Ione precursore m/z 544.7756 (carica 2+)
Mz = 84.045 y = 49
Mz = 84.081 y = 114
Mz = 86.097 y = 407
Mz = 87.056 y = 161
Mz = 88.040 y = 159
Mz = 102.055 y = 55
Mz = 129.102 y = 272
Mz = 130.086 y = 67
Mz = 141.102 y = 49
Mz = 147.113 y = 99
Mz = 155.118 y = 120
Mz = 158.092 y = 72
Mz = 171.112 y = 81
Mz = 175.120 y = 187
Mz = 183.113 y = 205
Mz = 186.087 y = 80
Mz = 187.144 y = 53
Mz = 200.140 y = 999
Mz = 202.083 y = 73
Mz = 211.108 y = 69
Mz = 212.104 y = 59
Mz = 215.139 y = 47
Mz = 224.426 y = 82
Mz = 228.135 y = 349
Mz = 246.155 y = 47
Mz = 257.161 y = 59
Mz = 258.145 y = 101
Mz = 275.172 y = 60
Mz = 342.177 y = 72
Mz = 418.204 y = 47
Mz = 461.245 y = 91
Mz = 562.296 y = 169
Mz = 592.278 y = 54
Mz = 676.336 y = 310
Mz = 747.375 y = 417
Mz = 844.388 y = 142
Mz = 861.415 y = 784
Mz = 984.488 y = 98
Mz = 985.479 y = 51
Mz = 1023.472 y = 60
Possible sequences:
1. NLNANTNTAR [0.99]
Modifications: none | Error: -0.4 ppm | Intensity explained: 67% | Cleavages seen: 7 of 9 | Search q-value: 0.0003 | Source protein: Flavin carrier protein 2 (FLC2, P39719) | Residues: 672-681 | Protein's organism: Saccharomyces cerevisiae | Stretches of unproven order: N1-L2, N7-T8
Assigned peaks: y_1 (175.120); y_2 (246.155); y_4 (461.245); y_5 (562.296); y_6 (676.336); y_7 (747.375); y_8 (861.415); b_2 (228.135); b_3 (342.177); y_1-NH3 (158.092); y_8-NH3 (844.388); b_2-NH3 (211.108); a_1 (87.056); a_2 (200.140); internal NA (186.087); imm(L/I) (86.097)

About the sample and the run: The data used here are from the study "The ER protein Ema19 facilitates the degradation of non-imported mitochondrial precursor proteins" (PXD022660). The study's record names Chlamydomonas reinhardtii and Saccharomyces cerevisiae. Sample details: material: cell lysate; medium: full medium with 2% glucose; extract: GFP-Trap co-immunoprecipitation, on-bead tryptic digest. The protease here was trypsin. Tandem mass spectra were obtained on Q Exactive HF. Peaks come from MaxQuant's processed lists, in which most multiply charged fragments are given as 1+.